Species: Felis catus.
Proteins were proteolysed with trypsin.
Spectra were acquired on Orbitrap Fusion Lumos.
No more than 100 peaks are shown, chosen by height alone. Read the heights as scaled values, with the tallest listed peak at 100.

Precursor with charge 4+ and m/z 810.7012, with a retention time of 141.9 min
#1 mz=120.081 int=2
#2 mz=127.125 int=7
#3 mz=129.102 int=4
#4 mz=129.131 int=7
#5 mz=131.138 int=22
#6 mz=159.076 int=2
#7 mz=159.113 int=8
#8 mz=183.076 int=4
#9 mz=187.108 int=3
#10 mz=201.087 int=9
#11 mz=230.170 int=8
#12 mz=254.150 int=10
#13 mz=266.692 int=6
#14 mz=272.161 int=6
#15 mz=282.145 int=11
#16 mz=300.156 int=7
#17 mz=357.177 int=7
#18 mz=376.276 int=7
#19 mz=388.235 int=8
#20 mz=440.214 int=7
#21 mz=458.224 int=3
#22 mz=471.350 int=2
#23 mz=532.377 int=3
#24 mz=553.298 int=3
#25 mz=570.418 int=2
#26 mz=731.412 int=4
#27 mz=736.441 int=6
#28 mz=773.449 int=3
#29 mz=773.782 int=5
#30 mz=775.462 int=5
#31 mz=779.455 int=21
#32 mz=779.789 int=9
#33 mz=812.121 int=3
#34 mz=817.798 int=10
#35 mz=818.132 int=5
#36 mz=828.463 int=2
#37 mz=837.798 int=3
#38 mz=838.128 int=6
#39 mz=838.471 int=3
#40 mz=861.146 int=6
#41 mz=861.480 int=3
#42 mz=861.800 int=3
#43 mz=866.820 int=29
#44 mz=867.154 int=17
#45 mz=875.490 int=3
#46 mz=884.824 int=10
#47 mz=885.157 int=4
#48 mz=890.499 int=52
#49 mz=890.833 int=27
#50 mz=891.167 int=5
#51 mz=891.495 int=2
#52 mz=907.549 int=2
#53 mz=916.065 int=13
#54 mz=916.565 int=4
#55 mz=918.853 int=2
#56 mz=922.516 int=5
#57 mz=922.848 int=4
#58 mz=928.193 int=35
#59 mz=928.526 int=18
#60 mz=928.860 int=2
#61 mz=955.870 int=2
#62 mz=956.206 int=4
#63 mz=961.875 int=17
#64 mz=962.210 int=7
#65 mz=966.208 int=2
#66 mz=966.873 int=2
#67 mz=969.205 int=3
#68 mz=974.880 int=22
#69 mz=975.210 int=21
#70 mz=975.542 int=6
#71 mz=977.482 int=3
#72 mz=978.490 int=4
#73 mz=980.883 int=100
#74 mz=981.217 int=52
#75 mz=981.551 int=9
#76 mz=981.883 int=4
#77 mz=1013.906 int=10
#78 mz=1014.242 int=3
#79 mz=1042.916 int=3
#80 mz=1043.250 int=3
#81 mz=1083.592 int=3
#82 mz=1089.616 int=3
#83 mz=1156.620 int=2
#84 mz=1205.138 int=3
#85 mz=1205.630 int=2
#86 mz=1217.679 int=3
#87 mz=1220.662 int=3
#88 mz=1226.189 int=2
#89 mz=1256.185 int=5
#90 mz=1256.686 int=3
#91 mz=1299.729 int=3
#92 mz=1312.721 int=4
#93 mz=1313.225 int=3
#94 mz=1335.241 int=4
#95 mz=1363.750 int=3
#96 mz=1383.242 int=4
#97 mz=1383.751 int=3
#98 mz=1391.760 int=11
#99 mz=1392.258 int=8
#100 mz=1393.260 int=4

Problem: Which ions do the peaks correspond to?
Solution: y1 (376.28) | y2 (532.38) | y2^2+ (266.69) | y4 (775.46) | y4^2+ (388.24) | y11^2+ (916.07) | y14^3+ (736.44) | y15^3+ (779.46) | y16^2+ (1226.19) | y16^3+ (817.80) | y17^2+ (1299.73) | y17^3+ (866.82) | y18^2+ (1335.24) | y19^3+ (928.19) | y20^3+ (961.88) | y21^3+ (980.88) | y22^3+ (1013.91) | y23^3+ (1042.92) | b2 (201.09) | b3 (300.16) | b4 (357.18) | b5 (458.22) | y11-NH3^2+ (907.55) | y16-NH3^2+ (1217.68) | b2-H2O (183.08) | b3-H2O (282.15) | b5-H2O (440.21) | b6-H2O (553.30) | a3 (272.16) | int. GT (159.08) | int. SV-CO (159.11) | int. SV (187.11) | int. IK(+229.16) (471.35) | immonium F (120.08) | intact tag (230.17) | tag reporter (127.13) | tag reporter (129.13) | tag reporter (131.14) | y15^3+ 13C (779.79) | y16^3+ 13C (818.13) | y17^3+ 13C (867.15) | y11^2+ 13C (916.57) | y19^3+ 13C (928.53) | y19^3+ 13C2 (928.86) | y20^3+ 13C (962.21) | y21^3+ 13C (981.22) | y21^3+ 13C2 (981.55) | y21^3+ 13C3 (981.88) | y22^3+ 13C (1014.24) | y23^3+ 13C (1043.25)

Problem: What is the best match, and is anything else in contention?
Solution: {"(+42.01)-ASVGTLAFDEYGRPFLIIK(+229.16)DQDRK(+229.16)": "99%"}

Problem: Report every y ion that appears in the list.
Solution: y1, y2, y4, y11, y14, y15, y16, y17, y18, y19, y20, y21, y22 and y23.